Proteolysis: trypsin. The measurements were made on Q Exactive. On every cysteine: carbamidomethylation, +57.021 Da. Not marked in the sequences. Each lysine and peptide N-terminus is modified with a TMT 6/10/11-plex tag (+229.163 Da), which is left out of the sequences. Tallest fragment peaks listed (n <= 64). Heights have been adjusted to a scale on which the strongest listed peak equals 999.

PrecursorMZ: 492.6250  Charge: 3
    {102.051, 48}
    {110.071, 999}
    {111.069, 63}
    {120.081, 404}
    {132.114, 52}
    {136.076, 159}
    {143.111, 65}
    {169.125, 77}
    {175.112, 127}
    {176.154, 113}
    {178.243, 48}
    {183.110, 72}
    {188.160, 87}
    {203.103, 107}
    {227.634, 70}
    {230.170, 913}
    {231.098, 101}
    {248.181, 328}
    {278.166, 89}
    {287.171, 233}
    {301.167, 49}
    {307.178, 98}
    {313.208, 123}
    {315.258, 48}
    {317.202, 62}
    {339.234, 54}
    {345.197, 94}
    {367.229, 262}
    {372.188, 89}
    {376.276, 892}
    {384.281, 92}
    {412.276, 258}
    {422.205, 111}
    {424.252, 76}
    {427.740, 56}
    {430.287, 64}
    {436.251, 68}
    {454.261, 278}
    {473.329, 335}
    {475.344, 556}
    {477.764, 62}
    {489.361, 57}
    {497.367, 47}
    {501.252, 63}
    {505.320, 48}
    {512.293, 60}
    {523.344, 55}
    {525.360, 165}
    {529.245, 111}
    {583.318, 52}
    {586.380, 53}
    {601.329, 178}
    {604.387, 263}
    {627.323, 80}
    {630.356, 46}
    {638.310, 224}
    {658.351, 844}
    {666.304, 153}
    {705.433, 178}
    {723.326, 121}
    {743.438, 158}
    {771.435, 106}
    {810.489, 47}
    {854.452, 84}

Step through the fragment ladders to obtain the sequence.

The uncharged mass of the precursor at m/z 492.6250 (3+) is 1474.853 Da.

y-ion ladder, read starting at the C-terminus, from H2O plus a proton (19.018):
y1 376.276: +357.258 = K(+229.16)
y2 475.344: +99.068 = V
y3 604.387: +129.043 = E
y4 705.433: +101.046 = T
From: last y ion; to: whole peptide (MH+); difference: 770.43 = an unassigned stretch

b ladder from the N-terminus, baseline proton = 1.007:
b1 367.229: +366.222 = H with the terminal +229.16
b2 454.261: +87.032 = S
b3 601.329: +147.068 = F
b4 658.351: +57.022 = G
b5 771.435: +113.084 = L/I

For the matched peptide, HSFGLTEVK, the calculated mass is 1474.855 Da. The masses do not tell L from I, so that choice is not read from the ladders.

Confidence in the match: 99%
Peak annotations: imm H = 110.07, imm F = 120.08, internal TE-28 = 203.10, b2(2+) = 227.63, intact tag = 230.17, internal TE = 231.10, b3(2+) = 301.17, a1 = 339.23, b1 = 367.23, y1 = 376.28, b6-18(2+) = 427.74, b2-18 = 436.25, b2 = 454.26, y2 = 475.34, b3-18 = 583.32, y3-18 = 586.38, b3 = 601.33, y3 = 604.39, a4 = 630.36, b4 = 658.35, y4 = 705.43, a5 = 743.44, b5 = 771.44